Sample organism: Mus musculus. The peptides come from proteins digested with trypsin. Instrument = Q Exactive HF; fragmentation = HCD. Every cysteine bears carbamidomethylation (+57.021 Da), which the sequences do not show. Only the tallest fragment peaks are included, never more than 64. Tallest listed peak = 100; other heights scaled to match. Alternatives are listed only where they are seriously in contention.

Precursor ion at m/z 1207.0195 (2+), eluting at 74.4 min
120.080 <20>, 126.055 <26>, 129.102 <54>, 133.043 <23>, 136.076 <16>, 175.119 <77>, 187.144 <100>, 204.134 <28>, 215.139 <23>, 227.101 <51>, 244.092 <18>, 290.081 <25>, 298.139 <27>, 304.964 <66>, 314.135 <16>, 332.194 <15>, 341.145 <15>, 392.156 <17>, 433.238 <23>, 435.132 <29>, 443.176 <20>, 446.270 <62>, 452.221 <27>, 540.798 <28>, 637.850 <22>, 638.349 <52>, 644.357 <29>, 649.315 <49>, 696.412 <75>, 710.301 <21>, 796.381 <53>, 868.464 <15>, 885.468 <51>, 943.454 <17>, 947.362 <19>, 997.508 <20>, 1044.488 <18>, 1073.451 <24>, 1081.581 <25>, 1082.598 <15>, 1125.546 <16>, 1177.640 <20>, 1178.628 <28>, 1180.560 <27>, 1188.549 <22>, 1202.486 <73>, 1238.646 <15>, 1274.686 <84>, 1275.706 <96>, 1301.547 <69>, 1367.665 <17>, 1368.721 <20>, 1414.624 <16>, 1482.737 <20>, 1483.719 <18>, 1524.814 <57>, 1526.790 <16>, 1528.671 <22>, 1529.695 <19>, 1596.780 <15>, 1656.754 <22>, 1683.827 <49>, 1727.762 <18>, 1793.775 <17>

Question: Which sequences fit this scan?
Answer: ENPSEEAQNLVEFTDEEGYGR (prob. 0.99)

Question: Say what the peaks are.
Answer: imm F = 120.080, imm Y = 136.076, y1 = 175.119, b2 = 244.092, internal PSE = 314.135, b3 = 341.145, internal PSEE = 443.176, y4 = 452.221, y6 = 710.301, y9 = 1073.451, y10 = 1202.486, y11 = 1301.547, y12 = 1414.624, y13 = 1528.671, y14 = 1656.754, y15 = 1727.762

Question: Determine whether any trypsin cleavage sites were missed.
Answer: No missed sites.

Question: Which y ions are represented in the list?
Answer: y1, y4, y6, y9, y10, y11, y12, y13, y14 and y15.

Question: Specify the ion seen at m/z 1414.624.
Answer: m/z 1414.624, ion y12, the last 12 residues (LVEFTDEEGYGR), charge 1+.

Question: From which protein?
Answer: Splicing factor 3A subunit 3 (Sf3a3, Q9D554), residues 118 to 138.